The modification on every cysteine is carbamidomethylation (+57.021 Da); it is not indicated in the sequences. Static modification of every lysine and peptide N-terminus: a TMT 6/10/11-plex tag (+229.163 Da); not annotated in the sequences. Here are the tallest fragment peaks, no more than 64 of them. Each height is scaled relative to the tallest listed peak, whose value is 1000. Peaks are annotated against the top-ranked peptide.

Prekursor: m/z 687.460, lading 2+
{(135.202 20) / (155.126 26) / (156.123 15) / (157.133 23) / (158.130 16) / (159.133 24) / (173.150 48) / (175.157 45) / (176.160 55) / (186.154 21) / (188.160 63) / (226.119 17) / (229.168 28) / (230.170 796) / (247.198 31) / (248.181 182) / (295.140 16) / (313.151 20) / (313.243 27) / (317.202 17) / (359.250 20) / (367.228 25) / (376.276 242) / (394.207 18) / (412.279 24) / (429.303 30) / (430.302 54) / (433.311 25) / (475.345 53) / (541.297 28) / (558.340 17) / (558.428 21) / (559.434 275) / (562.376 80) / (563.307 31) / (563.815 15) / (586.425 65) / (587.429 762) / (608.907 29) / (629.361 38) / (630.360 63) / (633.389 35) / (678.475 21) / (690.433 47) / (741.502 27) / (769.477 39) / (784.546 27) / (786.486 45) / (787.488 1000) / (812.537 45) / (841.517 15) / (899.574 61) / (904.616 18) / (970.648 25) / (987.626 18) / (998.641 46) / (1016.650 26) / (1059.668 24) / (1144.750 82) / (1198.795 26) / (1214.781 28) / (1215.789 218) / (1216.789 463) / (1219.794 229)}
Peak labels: y1 376.276 | y2 475.345 | y3 562.376 | y5 690.433 | y6 787.488 | b1 587.429 | b3 741.502 | b4 812.537 | b5 899.574 | b6 998.641 | y1-NH3 359.250 | y6-H2O 769.477 | a1 559.434 | a4 784.546 | a6 970.648 | int PGA 226.119 | int PGAS 313.151 | whole tag 230.170
Plausible peptides:
  KPGASVK - 0.99
Modifications: only the fixed ones
Molecular formula: C54[13C]12H115N12[15N]3O15
Monoisotopic mass: 1372.9011 Da
Intensity explained: 60%
Backbone bonds with an ion: 6 of 6
Neutral mass: 1372.905 Da
Stretches of unproven order: none

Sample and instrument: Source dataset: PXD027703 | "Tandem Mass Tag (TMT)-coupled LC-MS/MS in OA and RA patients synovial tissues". The sample is from Homo sapiens. Sample details: run type: fraction series; material: synovial tissue; mixed groups: rheumatoid arthritis pools and osteoarthritis pools; extract: high pH reversed-phase peptide fraction. Proteolysis: trypsin. Fragmentation by HCD; spectra measured on Q Exactive.